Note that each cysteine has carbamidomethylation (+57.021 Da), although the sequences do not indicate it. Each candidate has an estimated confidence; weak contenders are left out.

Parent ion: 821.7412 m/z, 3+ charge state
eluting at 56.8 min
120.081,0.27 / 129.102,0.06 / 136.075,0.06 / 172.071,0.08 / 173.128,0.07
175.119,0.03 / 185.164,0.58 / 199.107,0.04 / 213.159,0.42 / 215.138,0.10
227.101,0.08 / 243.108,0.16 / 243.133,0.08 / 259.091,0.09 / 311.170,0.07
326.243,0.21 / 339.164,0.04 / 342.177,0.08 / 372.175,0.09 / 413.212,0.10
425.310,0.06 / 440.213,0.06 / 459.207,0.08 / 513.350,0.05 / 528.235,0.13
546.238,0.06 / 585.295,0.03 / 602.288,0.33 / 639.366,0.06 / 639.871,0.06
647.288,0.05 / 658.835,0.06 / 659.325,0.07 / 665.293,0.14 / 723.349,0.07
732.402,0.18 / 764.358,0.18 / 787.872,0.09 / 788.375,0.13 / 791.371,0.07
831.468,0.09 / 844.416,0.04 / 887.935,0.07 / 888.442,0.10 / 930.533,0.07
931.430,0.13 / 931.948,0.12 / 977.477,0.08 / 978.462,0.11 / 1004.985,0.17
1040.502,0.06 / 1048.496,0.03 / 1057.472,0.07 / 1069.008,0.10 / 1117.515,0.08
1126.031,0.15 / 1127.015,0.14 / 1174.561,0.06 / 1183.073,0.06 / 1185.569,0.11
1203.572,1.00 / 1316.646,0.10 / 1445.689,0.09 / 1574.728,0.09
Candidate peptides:
* VLNGAFSSIEEIPENVVHDHEK (0.99)
Elemental formula: C108H167N29O37
Precursor error: -2.4 ppm
Backbone bonds with an ion: 15 of 21
Source protein: Carbohydrate sulfotransferase 10 (CHST10, O43529)
Protein's organism: Homo sapiens
Measured neutral mass: 2462.202 Da
Ions assigned:
y3	413.212
y4	528.235
y5	665.293
y6	764.358
y8	977.477
y10	1203.572
y10^2	602.288
y11	1316.646
y11^2	658.835
y12	1445.689
y12^2	723.349
y13	1574.728
y13^2	787.872
y14^2	844.416
y15^2	887.935
y17^2	1004.985
y18^2	1040.502
y19^2	1069.008
y20^2	1126.031
b2	213.159
y1-18	129.102
y5-18	647.288
y10-18	1185.569
y20-17^2	1117.515
b6-17	585.295
a2	185.164
int(NG)	172.071
int(PE-28)	199.107
int(IE-28)	215.138
int(PE)	227.101
int(NGA)	243.108
int(IE)	243.133
int(EE)	259.091
int(IEE)	372.175
int(PENV)	440.213
int(SIEE)	459.207
imm F	120.081
y13^2 isotope	788.375
y15^2 isotope	888.442

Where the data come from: Sample organism: Homo sapiens. Ion dissociation was performed by HCD.